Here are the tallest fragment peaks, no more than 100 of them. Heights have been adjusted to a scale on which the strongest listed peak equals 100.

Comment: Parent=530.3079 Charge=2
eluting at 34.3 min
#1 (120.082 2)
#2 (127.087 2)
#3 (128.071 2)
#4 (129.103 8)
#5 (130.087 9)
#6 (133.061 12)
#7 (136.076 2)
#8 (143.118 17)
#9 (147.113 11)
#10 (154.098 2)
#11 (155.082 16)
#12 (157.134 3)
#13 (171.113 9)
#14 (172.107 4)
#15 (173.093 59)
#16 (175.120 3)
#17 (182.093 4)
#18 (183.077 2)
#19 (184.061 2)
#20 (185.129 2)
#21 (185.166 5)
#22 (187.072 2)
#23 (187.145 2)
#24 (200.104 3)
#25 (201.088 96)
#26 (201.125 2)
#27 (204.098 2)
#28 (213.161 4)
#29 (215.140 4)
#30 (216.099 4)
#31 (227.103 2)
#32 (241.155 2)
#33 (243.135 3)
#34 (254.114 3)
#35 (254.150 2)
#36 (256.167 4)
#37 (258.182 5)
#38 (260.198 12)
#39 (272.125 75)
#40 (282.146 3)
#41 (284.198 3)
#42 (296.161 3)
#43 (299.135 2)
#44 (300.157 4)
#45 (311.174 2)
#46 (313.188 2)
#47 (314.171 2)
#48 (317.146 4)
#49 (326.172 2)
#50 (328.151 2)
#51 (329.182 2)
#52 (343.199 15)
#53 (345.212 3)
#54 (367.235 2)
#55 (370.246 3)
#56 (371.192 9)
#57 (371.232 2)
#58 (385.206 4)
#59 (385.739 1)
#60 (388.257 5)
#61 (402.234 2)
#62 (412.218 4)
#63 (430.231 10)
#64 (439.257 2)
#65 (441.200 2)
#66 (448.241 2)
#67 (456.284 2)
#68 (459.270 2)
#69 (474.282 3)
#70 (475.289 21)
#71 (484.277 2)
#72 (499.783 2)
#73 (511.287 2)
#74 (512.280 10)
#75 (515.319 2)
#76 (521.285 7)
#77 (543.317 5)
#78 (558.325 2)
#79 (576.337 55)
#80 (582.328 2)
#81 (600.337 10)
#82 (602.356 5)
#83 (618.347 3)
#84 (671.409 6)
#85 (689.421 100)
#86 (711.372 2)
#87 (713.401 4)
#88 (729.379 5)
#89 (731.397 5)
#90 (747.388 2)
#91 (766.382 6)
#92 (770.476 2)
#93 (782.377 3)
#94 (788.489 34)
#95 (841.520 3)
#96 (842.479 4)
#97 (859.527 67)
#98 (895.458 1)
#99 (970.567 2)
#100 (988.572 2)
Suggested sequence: AEAVLTSQLK (0.99)
PTMs: none | Formula: C46H82N12O16 | Share of listed intensity explained: 78% | From protein: Histidine--tRNA ligase, mitochondrial (HARS2, P49590) | Position in protein: 38-47 | Measured neutral mass: 1058.601 Da
Peak labels:
y1 147.113
y2 260.198
y3 388.257
y4 475.289
y5 576.337
y6 689.421
y6++ 345.212
y7 788.489
y8 859.527
y9 988.572
b2 201.088
b3 272.125
b4 371.192
b5 484.277
y1-H2O 129.103
y1-NH3 130.087
y3-H2O 370.246
y3-NH3 371.232
y5-H2O 558.325
y6-H2O 671.409
y7-H2O 770.476
y8-H2O 841.520
y9-H2O 970.567
b2-H2O 183.077
b3-H2O 254.114
a2 173.093
a4 343.199
a5 456.284
internal AV-CO 143.118
internal AV 171.113
internal VL-CO 185.166
internal LT-CO 187.145
internal VL 213.161
internal LT 215.140
internal SQ 216.099
internal EAV-H2O 282.146
internal AVL 284.198
internal TSQ-H2O 299.135
internal EAV 300.157
internal SQL-H2O 311.174
internal TSQ 317.146
internal SQL 329.182
internal LTSQ 430.231

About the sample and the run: The sample originates from Homo sapiens. For these spectra the fragmentation method was HCD.